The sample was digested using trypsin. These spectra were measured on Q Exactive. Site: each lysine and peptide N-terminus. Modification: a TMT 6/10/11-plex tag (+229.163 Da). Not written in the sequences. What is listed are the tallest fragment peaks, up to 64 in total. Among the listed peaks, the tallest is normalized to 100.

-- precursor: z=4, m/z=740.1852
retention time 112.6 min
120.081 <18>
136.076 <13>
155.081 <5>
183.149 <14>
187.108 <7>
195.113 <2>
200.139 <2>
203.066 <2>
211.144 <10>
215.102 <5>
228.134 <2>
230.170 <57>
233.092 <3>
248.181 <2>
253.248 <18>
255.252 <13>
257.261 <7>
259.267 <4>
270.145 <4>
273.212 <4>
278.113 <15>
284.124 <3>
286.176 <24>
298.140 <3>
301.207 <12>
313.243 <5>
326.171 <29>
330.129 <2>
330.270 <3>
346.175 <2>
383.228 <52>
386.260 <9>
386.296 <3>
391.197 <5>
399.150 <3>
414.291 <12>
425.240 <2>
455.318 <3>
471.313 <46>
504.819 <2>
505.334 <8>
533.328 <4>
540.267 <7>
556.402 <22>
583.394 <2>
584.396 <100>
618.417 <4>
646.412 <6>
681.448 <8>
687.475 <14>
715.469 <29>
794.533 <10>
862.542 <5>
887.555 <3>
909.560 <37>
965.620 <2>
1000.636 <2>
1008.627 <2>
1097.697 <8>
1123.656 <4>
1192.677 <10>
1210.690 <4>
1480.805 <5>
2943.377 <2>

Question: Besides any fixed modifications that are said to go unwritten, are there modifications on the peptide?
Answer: No, none.

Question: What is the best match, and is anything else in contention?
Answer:
- AIGLPIDVDSIYNLFPLFKPPGL	0.99

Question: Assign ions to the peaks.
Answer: 120.08: Imm-F, 136.08: Imm-Y, 155.08: internal-PG, 183.15: internal-LP-CO, 187.11: internal-DV-CO, 195.11: internal-PP, 200.14: internal-NL-CO, 203.07: internal-DS, 211.14: internal-LP, 215.10: internal-DV, 228.13: internal-NL, 230.17: intact tag, 273.21: a1, 278.11: internal-YN, 286.18: y3, 301.21: b1, 326.17: internal-PID, 330.13: internal-DVD, 383.23: y4, 386.30: a2, 391.20: internal-IYN, 414.29: b2, 425.24: internal-PIDV, 455.32: internal-KP, 471.31: b3, 505.33: internal-FK, 540.27: internal-PIDVD, 556.40: a4, 584.40: b4, 618.42: internal-LFK, 681.45: b5, 715.47: internal-PLFK, 794.53: b6, 887.56: y6, 909.56: b7, 1000.64: y7, 1008.63: b8, 1097.70: y8, 1123.66: b9, 1192.68: b10-H2O, 1210.69: b10

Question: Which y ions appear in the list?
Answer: y3, y4, y6, y7 and y8.

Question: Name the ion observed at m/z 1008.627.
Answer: m/z 1008.627 is labelled b8, which refers to the first 8 residues (AIGLPIDV), charge 1+.

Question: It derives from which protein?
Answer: Tocopherol cyclase (KIW84_050747, A0A9D5ACW0, Pisum sativum), residues 469 to 491.

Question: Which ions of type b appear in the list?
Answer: b1, b2, b3, b4, b5, b6, b7, b8, b9 and b10.